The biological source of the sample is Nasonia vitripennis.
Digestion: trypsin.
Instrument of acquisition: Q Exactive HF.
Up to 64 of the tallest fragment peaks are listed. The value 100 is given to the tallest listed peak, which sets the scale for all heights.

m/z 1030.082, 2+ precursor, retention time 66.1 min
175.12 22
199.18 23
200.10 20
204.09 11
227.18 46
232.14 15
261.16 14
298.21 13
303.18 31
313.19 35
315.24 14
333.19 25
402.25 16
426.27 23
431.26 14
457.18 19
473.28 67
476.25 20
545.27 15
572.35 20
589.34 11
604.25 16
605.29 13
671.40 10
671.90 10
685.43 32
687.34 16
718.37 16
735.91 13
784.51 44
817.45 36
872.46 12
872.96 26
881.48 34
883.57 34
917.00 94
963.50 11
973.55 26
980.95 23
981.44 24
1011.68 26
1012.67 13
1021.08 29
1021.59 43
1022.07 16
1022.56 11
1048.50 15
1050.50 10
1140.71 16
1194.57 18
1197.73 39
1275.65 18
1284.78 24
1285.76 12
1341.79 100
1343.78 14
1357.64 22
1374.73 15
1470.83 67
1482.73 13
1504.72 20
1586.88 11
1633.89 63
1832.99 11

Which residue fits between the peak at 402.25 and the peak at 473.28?
The interval measures 71.03 and matches alanine (A), residue mass 71.04.

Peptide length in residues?
Length: 20 residues.

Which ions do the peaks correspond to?
y1 +R at 175.12 | y2 +G at 232.14 | y3 +A at 303.18 | y4 +V at 402.25 | y5 +A at 473.28 | y6 +V at 572.35 | y7 +L at 685.43 | y8 +V at 784.51 | y9 +V at 883.57 | y10 +K at 1011.68 | y11 +E at 1140.71 | y12 +G at 1197.73 | y14 +GS at 1341.79 | y14^2 at 671.40 | y15 +E at 1470.83 | y15^2 at 735.91 | y16 +Y at 1633.89 | y16^2 at 817.45 | y17^2 +Q at 881.48 | y18 +A at 1832.99 | y18^2 at 917.00 | y19^2 +L at 973.55 | b2 +IL at 227.18 | b3 +A at 298.21 | b4 +Q at 426.27 | b5 +Y at 589.34 | b6 +E at 718.37 | b10 at 1048.50 | b12 +KV at 1275.65 | b13 +V at 1374.73 | b15 +LV at 1586.88 | y17-NH3^2 at 872.96 | a2 at 199.18 | prec-H2O^2 at 1021.08 | AQ internal at 200.10 | LAQ internal at 313.19 | LAQY internal at 476.25 | prec-H2O^2+i at 1021.59

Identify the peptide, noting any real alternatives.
{"ILAQYEGSGEKVVLVAVAGR": "99%"}

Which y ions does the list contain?
y1, y2, y3, y4, y5, y6, y7, y8, y9, y10, y11, y12, y14, y15, y16, y17, y18 and y19.

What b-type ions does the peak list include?
b2, b3, b4, b5, b6, b10, b12, b13 and b15.

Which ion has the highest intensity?
The peak at m/z 1341.79 is y14: the last 14 residues (GSGEKVVLVAVAGR), charge 1+.